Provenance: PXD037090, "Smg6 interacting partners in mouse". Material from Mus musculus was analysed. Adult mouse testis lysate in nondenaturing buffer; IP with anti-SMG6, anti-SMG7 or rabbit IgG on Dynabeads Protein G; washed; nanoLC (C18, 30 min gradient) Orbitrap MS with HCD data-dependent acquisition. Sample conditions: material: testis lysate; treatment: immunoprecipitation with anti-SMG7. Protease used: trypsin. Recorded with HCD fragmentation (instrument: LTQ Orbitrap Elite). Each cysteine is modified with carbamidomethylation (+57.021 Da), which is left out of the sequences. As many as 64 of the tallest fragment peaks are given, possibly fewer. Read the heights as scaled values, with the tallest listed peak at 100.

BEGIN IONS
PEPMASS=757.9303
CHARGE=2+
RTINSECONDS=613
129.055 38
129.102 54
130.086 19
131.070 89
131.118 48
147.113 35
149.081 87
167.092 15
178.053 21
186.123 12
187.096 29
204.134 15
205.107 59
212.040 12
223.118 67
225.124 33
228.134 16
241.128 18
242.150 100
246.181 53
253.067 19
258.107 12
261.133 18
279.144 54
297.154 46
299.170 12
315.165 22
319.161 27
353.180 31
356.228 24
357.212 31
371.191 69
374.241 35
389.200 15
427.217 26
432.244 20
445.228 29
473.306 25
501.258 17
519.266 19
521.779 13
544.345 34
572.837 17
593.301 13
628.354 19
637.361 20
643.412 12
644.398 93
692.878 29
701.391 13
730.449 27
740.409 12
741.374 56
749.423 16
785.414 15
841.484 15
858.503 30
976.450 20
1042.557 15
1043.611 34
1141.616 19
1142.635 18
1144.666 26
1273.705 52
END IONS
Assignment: LQETGKQSVAVQVK - 0.99
Formula: C65H115N19O22
Calculated mass: 1513.8464 Da
Share of listed intensity explained: 52%
Backbone bonds with an ion: 12 of 13
Organism: Mus musculus
Order taken from the database: G5-K6
Annotation: {"147.113": "y1+", "246.181": "y2+", "374.241": "y3+", "473.306": "y4+", "544.345": "y5+", "643.412": "y6+", "730.449": "y7+", "858.503": "y8+", "1043.611": "y10+", "1144.666": "y11+", "572.837": "y11++", "1273.705": "y12+", "637.361": "y12++", "701.391": "y13++", "242.150": "b2+", "371.191": "b3+", "785.414": "b7+", "1042.557": "b10+", "521.779": "b10++", "1141.616": "b11+", "129.102": "y1-H2O+", "130.086": "y1-NH3+", "356.228": "y3-H2O+", "357.212": "y3-NH3+", "841.484": "y8-NH3+", "628.354": "y12-H2O++", "692.878": "y13-NH3++", "225.124": "b2-NH3+", "353.180": "b3-H2O+", "749.423": "precursor-NH3++", "186.123": "int. GK", "228.134": "int. VQ", "258.107": "int. QE", "297.154": "int. QSV-H2O", "299.170": "int. AVQ", "315.165": "int. QSV"}